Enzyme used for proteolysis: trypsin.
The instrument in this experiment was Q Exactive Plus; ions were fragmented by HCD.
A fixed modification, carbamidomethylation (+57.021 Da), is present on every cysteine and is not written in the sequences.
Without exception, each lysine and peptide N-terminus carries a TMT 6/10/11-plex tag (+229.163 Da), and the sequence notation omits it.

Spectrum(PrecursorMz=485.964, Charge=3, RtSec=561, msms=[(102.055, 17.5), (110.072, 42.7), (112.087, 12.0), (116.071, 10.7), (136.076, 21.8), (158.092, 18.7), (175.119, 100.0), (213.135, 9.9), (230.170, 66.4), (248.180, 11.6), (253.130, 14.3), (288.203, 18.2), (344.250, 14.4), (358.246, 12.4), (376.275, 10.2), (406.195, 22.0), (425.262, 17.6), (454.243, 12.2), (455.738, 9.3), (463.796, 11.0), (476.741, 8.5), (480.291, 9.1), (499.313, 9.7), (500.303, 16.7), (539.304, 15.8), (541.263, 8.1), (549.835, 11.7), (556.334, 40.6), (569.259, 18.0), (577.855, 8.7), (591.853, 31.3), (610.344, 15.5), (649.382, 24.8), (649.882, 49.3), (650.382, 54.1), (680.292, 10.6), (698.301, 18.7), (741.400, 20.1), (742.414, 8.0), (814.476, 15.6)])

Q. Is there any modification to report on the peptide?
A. The answer is no.

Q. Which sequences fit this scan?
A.
1. QKPNANAVR - 0.99

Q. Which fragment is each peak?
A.
175.119 → y1+
230.170 → whole tag
556.334 → b6++
591.853 → b7++
741.400 → y7+
158.092 → y1-NH3+
358.246 → b2++
112.087 → imm(R-NH3)
549.835 → y8++
463.796 → b4++
499.313 → b5++
480.291 → precursor-NH3+++

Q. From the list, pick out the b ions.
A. b2, b4, b5, b6 and b7.

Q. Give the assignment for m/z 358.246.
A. That peak, m/z 358.246, is b2++: the first 2 residues (QK), charge 2+.

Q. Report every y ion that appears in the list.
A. y1, y7 and y8.

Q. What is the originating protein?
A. Histone deacetylase (HDAC7, A0A8V0ZSG8), residues 918 to 926; the same sequence is also encoded elsewhere (other genes: 1).